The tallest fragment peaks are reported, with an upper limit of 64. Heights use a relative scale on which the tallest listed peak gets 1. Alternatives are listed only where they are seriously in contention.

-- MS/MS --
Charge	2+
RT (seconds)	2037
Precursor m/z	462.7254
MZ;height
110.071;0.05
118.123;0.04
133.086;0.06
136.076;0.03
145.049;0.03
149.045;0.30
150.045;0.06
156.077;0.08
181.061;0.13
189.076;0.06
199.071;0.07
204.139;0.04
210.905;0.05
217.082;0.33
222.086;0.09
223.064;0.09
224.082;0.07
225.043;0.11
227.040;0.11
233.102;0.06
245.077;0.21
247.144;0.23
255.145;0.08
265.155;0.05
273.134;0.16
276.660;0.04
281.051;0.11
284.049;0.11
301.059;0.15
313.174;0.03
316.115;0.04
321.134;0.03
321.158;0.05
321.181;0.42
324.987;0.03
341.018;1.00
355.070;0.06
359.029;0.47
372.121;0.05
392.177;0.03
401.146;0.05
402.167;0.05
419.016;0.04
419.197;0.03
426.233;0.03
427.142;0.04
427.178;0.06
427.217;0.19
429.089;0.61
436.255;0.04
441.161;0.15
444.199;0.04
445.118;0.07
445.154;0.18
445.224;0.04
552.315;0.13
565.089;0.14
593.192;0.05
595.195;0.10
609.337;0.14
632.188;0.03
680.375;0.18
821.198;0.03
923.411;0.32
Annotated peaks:
mz,ion
110.071,imm H
156.077,y1
217.082,a2
245.077,b2
255.145,y2
276.660,y5(2+)
316.115,b3
552.315,y5
609.337,y6
680.375,y7
Sequence: DEAGPSIVH
How sure: 99%
Other possibilities: nothing close
Mods: none | Theoretical neutral mass: 923.4349 Da | Intensity explained: 16% | Measured neutral mass: 923.436 Da

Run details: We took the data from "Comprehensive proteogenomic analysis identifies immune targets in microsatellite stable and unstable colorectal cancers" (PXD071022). Sample from Homo sapiens. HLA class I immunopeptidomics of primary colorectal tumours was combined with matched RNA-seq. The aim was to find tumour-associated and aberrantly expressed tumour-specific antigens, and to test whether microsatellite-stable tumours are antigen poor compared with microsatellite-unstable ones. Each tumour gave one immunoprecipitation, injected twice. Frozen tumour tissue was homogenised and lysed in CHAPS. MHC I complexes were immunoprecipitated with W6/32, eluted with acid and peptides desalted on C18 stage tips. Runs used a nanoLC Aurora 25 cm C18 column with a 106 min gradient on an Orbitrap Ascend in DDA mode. The sample: material: primary tumor tissue (rectum); clinical group: rectum adenocarcinoma; extract: HLA class I peptides (W6/32 immunoprecipitation). Was there a digestion step? No, the peptides were measured without protease treatment. Tandem mass spectra were obtained on Orbitrap Ascend.